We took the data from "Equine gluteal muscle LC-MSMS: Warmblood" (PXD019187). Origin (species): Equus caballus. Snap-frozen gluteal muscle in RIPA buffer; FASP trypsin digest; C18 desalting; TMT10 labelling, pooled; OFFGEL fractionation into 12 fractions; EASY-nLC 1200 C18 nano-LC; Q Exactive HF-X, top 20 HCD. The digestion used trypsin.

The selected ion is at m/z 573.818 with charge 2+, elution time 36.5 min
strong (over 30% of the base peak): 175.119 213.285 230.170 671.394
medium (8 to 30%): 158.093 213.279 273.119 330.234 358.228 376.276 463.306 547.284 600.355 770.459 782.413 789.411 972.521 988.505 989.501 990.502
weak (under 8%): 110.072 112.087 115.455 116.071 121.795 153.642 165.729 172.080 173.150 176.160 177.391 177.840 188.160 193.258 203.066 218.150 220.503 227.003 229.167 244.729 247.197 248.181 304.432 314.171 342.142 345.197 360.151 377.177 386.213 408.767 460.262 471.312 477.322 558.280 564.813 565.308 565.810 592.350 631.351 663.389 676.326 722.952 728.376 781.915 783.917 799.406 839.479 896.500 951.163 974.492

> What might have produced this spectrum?
(+229.16)-QLEAVSDR
How sure: 0.99

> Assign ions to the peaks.
175.119	y1
230.170	cleaved tag
671.394	b4
600.355	b3
358.228	b1
158.093	y1-17
547.284	y5
770.459	b5
330.234	a1
789.411	y7
273.119	y2-17
972.521	b7
471.312	b2
112.087	imm. R-17
360.151	y3-17
203.066	internal SD
676.326	y6
314.171	internal LEA
565.810	p-17^2 13C
565.308	p-17^2
564.813	p-18^2
377.177	y3
839.479	b6-18

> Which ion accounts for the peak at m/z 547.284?
m/z 547.284 is due to y5, that is, the last 5 residues (AVSDR), charge 1+.

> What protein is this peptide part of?
Ubiquinone biosynthesis monooxygenase COQ6, mitochondrial (COQ6, F6W424), residues 225 to 232.

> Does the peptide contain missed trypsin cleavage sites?
The peptide contains none.

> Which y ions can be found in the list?
y1, y3, y5, y6 and y7.